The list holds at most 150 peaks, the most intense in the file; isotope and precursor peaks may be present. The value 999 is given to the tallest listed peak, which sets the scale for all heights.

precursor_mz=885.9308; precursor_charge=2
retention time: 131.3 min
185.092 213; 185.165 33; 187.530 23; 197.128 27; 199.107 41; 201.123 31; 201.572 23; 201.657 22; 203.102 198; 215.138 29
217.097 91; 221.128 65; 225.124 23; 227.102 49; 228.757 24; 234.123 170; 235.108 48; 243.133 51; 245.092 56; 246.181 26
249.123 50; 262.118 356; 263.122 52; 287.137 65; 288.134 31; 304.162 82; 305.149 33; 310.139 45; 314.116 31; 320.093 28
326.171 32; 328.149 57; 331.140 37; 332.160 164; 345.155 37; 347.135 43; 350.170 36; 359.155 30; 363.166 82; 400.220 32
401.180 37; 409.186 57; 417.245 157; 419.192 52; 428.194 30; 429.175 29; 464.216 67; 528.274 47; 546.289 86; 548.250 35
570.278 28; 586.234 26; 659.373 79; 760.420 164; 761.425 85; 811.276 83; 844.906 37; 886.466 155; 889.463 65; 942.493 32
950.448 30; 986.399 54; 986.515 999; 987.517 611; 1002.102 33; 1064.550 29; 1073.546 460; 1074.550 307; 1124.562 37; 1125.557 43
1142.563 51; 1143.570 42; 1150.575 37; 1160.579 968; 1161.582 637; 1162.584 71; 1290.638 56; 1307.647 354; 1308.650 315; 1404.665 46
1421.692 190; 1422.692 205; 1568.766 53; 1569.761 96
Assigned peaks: 304.162 y2 +ER; 417.245 y3 +L; 546.289 y4 +E; 659.373 y5 +L; 760.420 y6 +T; 889.463 y7 +E; 986.515 y8 +P; 1073.546 y9 +S; 1160.579 y10 +S; 1307.647 y11 +F; 1421.692 y12 +N; 1568.766 y13 +F; 203.102 b2 +TT; 350.170 b3 +F; 464.216 b4 +N; 287.137 y2-NH3; 400.220 y3-NH3; 528.274 y4-H2O; 1142.563 y10-H2O; 1404.665 y12-NH3; 185.092 b2-H2O; 332.160 b3-H2O; 197.128 int. TL-H2O; 199.107 int. PE-CO; 215.138 int. TL; 217.097 int. FS-H2O; 221.128 int. TF-CO; 225.124 int. LE-H2O; 227.102 int. PE; 234.123 int. FN-CO; 235.108 int. FS; 243.133 int. LE; 249.123 int. TF; 262.118 int. FN; 310.139 int. PET-H2O; 328.149 int. PET; 345.155 int. TFN-H2O; 363.166 int. TFN; 409.186 int. FNF; 419.192 int. FSSP; 570.278 int. PETLE; 263.122 int. FN 13C; 761.425 y6 13C; 987.517 y8 13C; 1074.550 y9 13C; 1143.570 y10-H2O 13C; 1161.582 y10 13C; 1162.584 y10 13C2; 1308.650 y11 13C; 1422.692 y12 13C; 1569.761 y13 13C
Peptide call: TTFNFSSPETLELER
Confidence in the match: confident, 99%
PTMs: none
Formula: C78H119N19O28
Explained intensity: 87%
Backbone bonds with an ion: 12 of 14
Protein: Carboxyl-terminal protease (prc, Q8KDJ6)
Protein positions: 116-130
Taxon: Chlorobaculum tepidum
Measured neutral mass: 1769.847 Da

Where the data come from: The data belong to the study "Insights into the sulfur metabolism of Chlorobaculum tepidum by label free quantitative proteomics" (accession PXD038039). Sample organism: Chlorobaculum tepidum TLS. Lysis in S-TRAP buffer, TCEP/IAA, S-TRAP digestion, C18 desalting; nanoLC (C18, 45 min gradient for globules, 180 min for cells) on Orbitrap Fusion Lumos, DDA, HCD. Experimental condition: material: whole cell lysate; time: 20 hours post incubation. The proteins underwent trypsin digestion. Precursors were fragmented using HCD.